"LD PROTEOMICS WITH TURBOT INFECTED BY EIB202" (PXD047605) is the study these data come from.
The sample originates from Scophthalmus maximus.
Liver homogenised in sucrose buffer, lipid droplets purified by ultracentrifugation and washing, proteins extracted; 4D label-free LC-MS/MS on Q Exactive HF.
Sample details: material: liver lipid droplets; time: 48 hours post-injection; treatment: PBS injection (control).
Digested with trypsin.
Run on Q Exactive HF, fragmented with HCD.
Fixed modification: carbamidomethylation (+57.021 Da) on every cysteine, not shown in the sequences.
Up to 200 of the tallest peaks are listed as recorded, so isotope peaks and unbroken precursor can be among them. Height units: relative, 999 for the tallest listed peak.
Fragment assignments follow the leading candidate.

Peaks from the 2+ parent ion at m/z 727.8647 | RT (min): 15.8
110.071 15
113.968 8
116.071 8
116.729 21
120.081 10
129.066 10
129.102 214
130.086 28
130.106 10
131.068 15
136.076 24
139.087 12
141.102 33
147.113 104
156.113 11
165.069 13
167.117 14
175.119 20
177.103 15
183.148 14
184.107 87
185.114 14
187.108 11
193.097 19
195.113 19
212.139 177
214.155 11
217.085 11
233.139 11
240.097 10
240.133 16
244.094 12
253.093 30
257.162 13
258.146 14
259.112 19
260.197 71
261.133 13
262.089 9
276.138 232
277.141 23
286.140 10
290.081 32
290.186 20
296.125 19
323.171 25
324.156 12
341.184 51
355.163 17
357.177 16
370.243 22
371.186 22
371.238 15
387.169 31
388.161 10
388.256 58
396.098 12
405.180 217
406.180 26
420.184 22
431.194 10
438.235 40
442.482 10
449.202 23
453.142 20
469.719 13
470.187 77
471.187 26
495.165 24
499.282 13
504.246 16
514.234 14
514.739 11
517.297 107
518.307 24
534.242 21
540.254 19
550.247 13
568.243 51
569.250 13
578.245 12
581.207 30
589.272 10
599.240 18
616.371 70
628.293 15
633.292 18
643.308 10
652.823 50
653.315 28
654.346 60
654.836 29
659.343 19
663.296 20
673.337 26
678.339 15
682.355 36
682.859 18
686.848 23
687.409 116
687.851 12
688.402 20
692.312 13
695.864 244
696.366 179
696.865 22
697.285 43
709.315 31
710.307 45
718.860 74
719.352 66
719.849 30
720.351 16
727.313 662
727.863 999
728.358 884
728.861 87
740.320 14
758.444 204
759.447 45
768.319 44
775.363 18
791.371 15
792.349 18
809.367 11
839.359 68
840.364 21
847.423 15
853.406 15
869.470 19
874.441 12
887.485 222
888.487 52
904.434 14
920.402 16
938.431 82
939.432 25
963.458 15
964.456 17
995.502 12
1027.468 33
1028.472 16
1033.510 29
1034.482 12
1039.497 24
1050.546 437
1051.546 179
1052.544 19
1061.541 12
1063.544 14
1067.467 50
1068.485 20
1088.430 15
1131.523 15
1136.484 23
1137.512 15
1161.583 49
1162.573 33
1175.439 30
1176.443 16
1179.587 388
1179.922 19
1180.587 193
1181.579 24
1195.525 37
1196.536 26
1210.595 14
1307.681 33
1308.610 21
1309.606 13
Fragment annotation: [(727.863, "parent++"), (728.358, "parent++ isotope"), (1050.546, "y9"), (1179.587, "y10"), (695.864, "parent-CH4SO++"), (276.138, "b2"), (887.485, "y8"), (405.180, "b3"), (129.102, "y1-H2O"), (758.444, "y7"), (1180.587, "y10 isotope"), (1051.546, "y9 isotope"), (696.366, "parent-CH4SO++ isotope"), (212.139, "b2-CH4SO"), (687.409, "y6"), (517.297, "y4"), (147.113, "y1"), (728.861, "parent++ 2nd isotope"), (938.431, "b8"), (718.860, "parent-H2O++"), (260.197, "y2"), (616.371, "y5"), (839.359, "b7"), (719.352, "parent-NH3++"), (654.346, "y11++"), (388.256, "y3"), (888.487, "y8 isotope"), (341.184, "b3-CH4SO"), (568.243, "b4"), (1067.467, "b9"), (1161.583, "y10-H2O"), (759.447, "y7 isotope"), (768.319, "b6"), (697.285, "b5"), (1195.525, "b10"), (1307.681, "y11"), (387.169, "b3-H2O"), (719.849, "parent-NH3++ isotope"), (1033.510, "y9-NH3"), (130.086, "y1-NH3"), (1196.536, "b10 isotope"), (406.180, "b3 isotope"), (939.432, "b8 isotope"), (136.076, "Imm-Y"), (277.141, "b2 isotope"), (696.865, "parent-CH4SO++ 2nd isotope"), (420.184, "b7++"), (370.243, "y3-H2O"), (1308.610, "b11"), (840.364, "b7 isotope"), (534.242, "b9++"), (259.112, "b2-NH3"), (869.470, "y8-H2O"), (1052.544, "y9 2nd isotope"), (775.363, "b7-CH4SO"), (633.292, "b5-CH4SO"), (720.351, "parent-NH3++ 2nd isotope"), (357.177, "internal VEQ"), (240.133, "internal KE-H2O"), (504.246, "b4-CH4SO"), (258.146, "internal KE"), (550.247, "internal KEYE"), (469.719, "b8++"), (499.282, "y4-H2O"), (1309.606, "b11 isotope"), (569.250, "b4 isotope"), (130.106, "y1-H2O isotope")]
Proposed peptides:
1. M[Oxidation]KEYEAAVEQLK [0.99]
Elemental formula: C63H103N15O22S | Calculated monoisotopic mass: 1453.7123 Da | Mass error: +1.8 ppm | Bonds covered: 11 of 11 | Precursor neutral mass: 1453.715 Da | Stretches of unproven order: none